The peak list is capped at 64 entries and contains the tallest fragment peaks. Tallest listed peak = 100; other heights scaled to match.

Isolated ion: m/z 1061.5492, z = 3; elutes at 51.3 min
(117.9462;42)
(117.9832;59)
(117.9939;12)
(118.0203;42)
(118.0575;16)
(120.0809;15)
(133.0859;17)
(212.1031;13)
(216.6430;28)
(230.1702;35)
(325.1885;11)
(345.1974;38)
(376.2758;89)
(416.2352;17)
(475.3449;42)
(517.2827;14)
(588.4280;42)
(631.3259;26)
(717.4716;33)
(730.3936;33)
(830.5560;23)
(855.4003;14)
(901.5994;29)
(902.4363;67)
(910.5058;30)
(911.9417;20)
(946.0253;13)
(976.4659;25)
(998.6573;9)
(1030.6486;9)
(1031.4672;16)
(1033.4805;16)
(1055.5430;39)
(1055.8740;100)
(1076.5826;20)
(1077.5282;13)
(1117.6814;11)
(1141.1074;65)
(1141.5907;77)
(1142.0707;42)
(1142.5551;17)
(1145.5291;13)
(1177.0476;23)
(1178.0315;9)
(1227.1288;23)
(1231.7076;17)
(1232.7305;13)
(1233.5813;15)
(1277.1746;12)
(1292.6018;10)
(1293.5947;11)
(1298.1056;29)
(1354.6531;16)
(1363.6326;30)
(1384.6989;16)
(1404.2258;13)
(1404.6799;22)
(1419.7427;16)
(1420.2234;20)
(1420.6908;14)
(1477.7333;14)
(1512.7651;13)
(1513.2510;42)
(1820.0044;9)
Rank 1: [TMT6plex]-DATNVGDEGGFAPNILENSEALELVK[TMT6plex] with a sodium ion in place of a proton (+21.982 Da); the site is not settled, probability 0.90
Observed mass: 3181.626 Da
Peaks accounted for: 120.0809 (immonium F) | 212.1031 (internal-PN) | 230.1702 (intact tag) | 325.1885 (internal-PNI) | 345.1974 (b1) | 376.2758 (y1) | 416.2352 (b2) | 475.3449 (y2) | 517.2827 (b3) | 588.4280 (y3) | 631.3259 (b4) | 717.4716 (y4) | 730.3936 (b5) | 830.5560 (y5) | 901.5994 (y6) | 902.4363 (b7) | 910.5058 (y14++) | 946.0253 (y15++) | 1030.6486 (y7) | 1055.5430 (p-H2O+++) | 1055.8740 (p-NH3+++) | 1076.5826 (y18++) | 1117.6814 (y8) | 1141.1074 (y19++) | 1145.5291 (b10) | 1227.1288 (y21++) | 1231.7076 (y9) | 1292.6018 (b11) | 1293.5947 (b11 13C) | 1363.6326 (b12) | 1820.0044 (y14)

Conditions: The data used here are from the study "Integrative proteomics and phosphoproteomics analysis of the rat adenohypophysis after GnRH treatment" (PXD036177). The sample was prepared from Rattus norvegicus. Experimental condition: material: adenohypophysis; multiplexed conditions: negative control and GnRH (gonadorelin) treated. Digested with trypsin. Spectra from Q Exactive HF, fragmentation method HCD.